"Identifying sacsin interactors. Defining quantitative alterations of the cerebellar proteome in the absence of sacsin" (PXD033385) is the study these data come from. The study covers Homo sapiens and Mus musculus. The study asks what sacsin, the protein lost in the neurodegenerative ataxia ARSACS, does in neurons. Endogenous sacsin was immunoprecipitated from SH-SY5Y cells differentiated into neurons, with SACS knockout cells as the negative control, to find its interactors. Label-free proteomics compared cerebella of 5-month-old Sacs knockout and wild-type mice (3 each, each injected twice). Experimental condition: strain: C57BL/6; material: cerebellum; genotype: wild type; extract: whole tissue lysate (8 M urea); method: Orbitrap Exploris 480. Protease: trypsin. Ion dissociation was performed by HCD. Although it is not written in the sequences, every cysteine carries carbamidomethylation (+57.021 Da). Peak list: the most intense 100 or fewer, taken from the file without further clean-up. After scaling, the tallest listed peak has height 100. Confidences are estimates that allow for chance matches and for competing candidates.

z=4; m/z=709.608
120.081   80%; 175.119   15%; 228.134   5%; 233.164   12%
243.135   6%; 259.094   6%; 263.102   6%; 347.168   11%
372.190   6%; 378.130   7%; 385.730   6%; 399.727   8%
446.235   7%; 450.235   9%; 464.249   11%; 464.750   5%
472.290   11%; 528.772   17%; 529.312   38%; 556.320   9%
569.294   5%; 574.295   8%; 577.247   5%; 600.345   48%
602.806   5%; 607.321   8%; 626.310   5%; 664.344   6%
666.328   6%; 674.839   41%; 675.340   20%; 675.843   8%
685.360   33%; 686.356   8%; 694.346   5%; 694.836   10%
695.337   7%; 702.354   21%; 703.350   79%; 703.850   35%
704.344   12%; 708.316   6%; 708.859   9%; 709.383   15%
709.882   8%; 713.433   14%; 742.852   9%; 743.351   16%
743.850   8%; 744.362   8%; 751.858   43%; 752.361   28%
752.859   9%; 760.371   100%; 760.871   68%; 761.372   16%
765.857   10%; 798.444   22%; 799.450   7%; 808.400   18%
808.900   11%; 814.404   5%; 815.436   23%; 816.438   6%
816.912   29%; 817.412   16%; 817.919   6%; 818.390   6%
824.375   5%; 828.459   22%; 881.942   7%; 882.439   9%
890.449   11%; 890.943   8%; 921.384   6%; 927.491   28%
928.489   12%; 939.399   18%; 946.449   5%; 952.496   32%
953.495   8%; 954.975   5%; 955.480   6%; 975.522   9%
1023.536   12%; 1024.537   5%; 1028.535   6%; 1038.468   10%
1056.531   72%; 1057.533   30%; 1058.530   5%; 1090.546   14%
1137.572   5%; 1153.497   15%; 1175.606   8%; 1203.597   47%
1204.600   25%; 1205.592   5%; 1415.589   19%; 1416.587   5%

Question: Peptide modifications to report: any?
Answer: No, nothing to report.

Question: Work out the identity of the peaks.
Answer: 175.119 = y1 +R | 347.168 = y3 +GD | 446.235 = y4 +V | 574.295 = y5 +Q | 702.354 = y6 +Q | 815.436 = y7 +I | 952.496 = y8 +H | 1023.536 = y9 +A | 1137.572 = y10 +N | 569.294 = y10^2 | 626.310 = y11^2 +N | 674.839 = y12^2 +P | 450.235 = y12^3 | 703.350 = y13^2 +G | 760.371 = y14^2 +N | 816.912 = y15^2 +I | 890.449 = y16^2 +F | 954.975 = y17^2 +E | 556.320 = b5 | 685.360 = b6 +E | 798.444 = b7 +L | 399.727 = b7^2 | 927.491 = b8 +E | 464.249 = b8^2 | 1056.531 = b9 +E | 528.772 = b9^2 | 1203.597 = b10 +F | 666.328 = y12-NH3^2 | 694.346 = y13-H2O^2 | 694.836 = y13-NH3^2 | 751.858 = y14-NH3^2 | 808.400 = y15-NH3^2 | 881.942 = y16-NH3^2 | 946.449 = y17-NH3^2 | 1028.535 = a9 | 1175.606 = a10 | 228.134 = IN internal | 243.135 = EL internal | 259.094 = EE internal | 120.081 = F immonium | 464.750 = b8^2 isotope | 675.340 = y12^2 isotope | 675.843 = y12^2 2nd isotope | 695.337 = y13-NH3^2 isotope | 703.850 = y13^2 isotope | 752.361 = y14-NH3^2 isotope | 752.859 = y14-NH3^2 2nd isotope | 760.871 = y14^2 isotope | 761.372 = y14^2 2nd isotope | 799.450 = b7 isotope | 808.900 = y15-NH3^2 isotope | 816.438 = y7 isotope | 817.412 = y15^2 isotope | 817.919 = y15^2 2nd isotope | 882.439 = y16-NH3^2 isotope | 890.943 = y16^2 isotope | 928.489 = b8 isotope | 953.495 = y8 isotope | 955.480 = y17^2 isotope | 1024.537 = y9 isotope | 1057.533 = b9 isotope | 1058.530 = b9 2nd isotope | 1204.600 = b10 isotope

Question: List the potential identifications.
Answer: TNRLAELEEFINGPNNAHIQQVGDR - firm
Likely interfering peptide: EHINLGCDVDFDIAGPSIR (3+), giving 472.290 = y4 | 529.312 = y5 | 600.345 = y6 | 607.321 = b5 | 664.344 = b6 | 713.433 = y7 | 824.375 = b7 | 828.459 = y8 | 939.399 = b8 | 975.522 = y9 | 1038.468 = b9 | 1090.546 = y10 | 1153.497 = b10 | 1415.589 = b12